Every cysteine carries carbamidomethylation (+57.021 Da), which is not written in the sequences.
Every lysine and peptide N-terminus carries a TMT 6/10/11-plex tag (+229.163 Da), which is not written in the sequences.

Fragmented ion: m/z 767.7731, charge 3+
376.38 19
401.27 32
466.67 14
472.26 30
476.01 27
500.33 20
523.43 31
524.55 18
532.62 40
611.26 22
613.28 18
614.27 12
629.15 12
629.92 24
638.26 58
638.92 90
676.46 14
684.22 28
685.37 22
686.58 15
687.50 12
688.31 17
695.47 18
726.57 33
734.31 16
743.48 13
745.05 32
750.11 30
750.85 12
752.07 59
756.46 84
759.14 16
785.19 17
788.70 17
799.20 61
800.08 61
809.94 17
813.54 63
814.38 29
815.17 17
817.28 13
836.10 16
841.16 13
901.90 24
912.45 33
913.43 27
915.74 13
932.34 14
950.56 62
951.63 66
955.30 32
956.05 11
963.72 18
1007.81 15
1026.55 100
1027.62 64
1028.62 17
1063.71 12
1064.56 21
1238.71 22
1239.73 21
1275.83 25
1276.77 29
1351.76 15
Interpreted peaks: {"y3": 401.27, "b2": 472.26, "y8++": 476.01, "y4": 500.33, "y9++": 532.62, "y5": 613.28, "y11++": 638.26, "b10++": 676.46, "b4": 684.22, "y12++": 695.47, "y6": 726.57, "b11++": 745.05, "y13++": 752.07, "b12++": 788.70, "y14++": 809.94, "y7": 813.54, "y7 M+1": 814.38, "b13-H2O++": 836.10, "b14++": 901.90, "b6": 912.45, "y16++": 915.74, "y8": 950.56, "b16++": 1007.81, "b7": 1026.55, "b7 M+1": 1027.62, "y9": 1063.71, "b17++": 1064.56, "b9": 1238.71, "b9 M+1": 1239.73, "y11": 1275.83, "b10": 1351.76}
Hits:
1) ELPDDINPDLHSLLVLLR	99%
Theoretical neutral mass: 2300.2943 Da | Bond coverage: 14 of 17 | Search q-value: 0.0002 | Measured neutral mass: 2300.297 Da | Order not fixed by the main ion series: E1-L2, P3-D4, P8-D9

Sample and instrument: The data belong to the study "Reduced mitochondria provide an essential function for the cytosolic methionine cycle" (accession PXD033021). Sample organism: Paratrimastix pyriformis. Conditions of this sample: material: cells; tmt channels: differential centrifugation subcellular fractions (LOPIT). enzyme=trypsin. Tandem mass spectra were obtained on Orbitrap Fusion by means of CID fragmentation. Fragments were measured at unit resolution, so match them within 0.5 m/z.